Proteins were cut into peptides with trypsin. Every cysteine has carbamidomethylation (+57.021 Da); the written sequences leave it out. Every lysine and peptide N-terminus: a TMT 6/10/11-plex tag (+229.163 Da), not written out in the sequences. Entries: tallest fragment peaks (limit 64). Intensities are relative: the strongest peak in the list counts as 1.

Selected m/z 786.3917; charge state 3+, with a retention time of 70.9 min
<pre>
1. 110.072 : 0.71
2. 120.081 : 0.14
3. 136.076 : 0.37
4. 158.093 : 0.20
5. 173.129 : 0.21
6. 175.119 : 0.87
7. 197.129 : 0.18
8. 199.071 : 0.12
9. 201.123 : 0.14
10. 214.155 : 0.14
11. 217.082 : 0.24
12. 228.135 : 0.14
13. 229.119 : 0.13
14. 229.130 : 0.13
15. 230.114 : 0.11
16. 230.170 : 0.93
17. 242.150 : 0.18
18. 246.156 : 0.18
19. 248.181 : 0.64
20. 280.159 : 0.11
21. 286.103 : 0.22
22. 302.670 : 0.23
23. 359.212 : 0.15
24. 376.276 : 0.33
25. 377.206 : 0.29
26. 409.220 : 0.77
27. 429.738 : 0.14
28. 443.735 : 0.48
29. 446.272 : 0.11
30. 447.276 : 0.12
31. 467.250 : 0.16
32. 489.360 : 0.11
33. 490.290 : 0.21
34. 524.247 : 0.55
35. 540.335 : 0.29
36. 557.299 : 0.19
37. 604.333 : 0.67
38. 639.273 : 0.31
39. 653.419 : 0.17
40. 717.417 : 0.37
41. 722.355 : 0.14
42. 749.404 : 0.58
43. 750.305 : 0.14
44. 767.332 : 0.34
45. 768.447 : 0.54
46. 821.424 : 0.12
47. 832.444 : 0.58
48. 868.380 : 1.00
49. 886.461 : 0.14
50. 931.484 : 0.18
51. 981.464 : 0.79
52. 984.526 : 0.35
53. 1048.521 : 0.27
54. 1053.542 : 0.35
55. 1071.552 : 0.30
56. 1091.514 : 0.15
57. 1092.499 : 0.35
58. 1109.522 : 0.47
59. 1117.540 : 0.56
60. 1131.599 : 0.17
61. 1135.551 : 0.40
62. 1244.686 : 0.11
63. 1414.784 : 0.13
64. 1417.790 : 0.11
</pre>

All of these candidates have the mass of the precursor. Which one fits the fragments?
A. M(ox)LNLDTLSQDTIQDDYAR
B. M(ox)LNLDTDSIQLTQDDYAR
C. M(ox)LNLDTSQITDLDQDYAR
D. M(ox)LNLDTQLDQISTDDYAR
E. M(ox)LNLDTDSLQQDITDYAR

Pick B, M(ox)LNLDTDSIQLTQDDYAR. Matching b and y ions: 12 for A, 16 for B, 10 for C, 10 for D and 13 for E.

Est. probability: 99%
Fragment annotation: 136.076 Imm-Y, 158.093 y1-NH3, 173.129 int SI-CO, 175.119 y1, 199.071 int DT-H2O, 201.123 int SI, 214.155 int IQ-CO, 217.082 int DT, 228.135 int LN, 229.119 int LD, 229.130 y2-NH3, 230.114 int TQ, 230.170 whole tag, 242.150 int IQ, 246.156 y2, 377.206 b1, 409.220 y3, 490.290 b2, 524.247 y4, 540.335 b3-CH4SO, 604.333 b3, 639.273 y5, 653.419 b4-CH4SO, 717.417 b4, 750.305 y6-NH3, 767.332 y6, 768.447 b5-CH4SO, 832.444 b5, 868.380 y7, 981.464 y8, 984.526 b7-CH4SO, 1048.521 b7, 1071.552 b8-CH4SO, 1091.514 y9-H2O, 1092.499 y9-NH3, 1109.522 y9, 1117.540 b8-H2O, 1135.551 b8